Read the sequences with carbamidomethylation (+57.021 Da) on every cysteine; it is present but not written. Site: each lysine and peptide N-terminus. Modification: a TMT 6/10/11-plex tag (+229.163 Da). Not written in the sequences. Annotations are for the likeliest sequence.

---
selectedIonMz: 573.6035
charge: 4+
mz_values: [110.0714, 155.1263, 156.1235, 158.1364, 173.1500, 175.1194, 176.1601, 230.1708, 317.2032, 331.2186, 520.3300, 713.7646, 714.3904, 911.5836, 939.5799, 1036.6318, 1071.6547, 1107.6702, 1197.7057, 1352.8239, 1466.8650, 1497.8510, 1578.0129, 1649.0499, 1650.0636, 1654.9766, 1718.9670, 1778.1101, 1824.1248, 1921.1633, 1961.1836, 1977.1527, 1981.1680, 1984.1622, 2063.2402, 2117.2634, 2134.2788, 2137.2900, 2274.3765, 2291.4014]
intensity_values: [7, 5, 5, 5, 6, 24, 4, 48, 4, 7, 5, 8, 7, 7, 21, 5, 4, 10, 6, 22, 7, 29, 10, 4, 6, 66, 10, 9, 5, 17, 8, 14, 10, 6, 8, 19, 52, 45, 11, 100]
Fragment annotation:
m/z 175.1194: y1 +R
m/z 714.3904: y7
m/z 1071.6547: y8 +K
m/z 1352.8239: y11 +PAL
m/z 1466.8650: y12 +N
m/z 1824.1248: y13 +K
m/z 1961.1836: y14 +H
m/z 331.2186: b1 +T
m/z 939.5799: b4 +HKN
m/z 1036.6318: b5 +P
m/z 1107.6702: b6 +A
m/z 1578.0129: b8 +LK
m/z 1649.0499: b9 +A
m/z 1921.1633: b12 +QSG
m/z 911.5836: a4
m/z 2291.4014: precursor
m/z 110.0714: H immonium
m/z 230.1708: whole tag
m/z 1650.0636: b9 isotope
Potential peptides:
- THKNPALKAQSGPVR [99%]
Formula: C93[13C]12H178N27[15N]3O26
Theoretical neutral mass: 2290.3842 Da
Error: +0.3 ppm
Share of listed intensity explained: 49%
Bonds covered: 11 of 14
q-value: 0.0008
Protein match: Adenylyl cyclase-associated protein 1 (CAP1, Q01518)
Protein's organism: Homo sapiens

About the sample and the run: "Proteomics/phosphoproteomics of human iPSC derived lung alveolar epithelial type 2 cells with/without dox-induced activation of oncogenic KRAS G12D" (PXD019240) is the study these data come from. Sample organism: Homo sapiens. Experimental condition: strain: iPSC line with NKX2-1 GFP and SFTPC tdTomato reporters; material: iPSC-derived alveolar epithelial type 2 cells; genotype: doxycycline-inducible KRAS G12D in AAVS1; extract: whole proteome; tmt mix: doxycycline vs vehicle. Cleavage enzyme: trypsin. Instrument for these spectra: Q Exactive HF-X. The software merged each recognised isotope cluster into one peak at charge 1.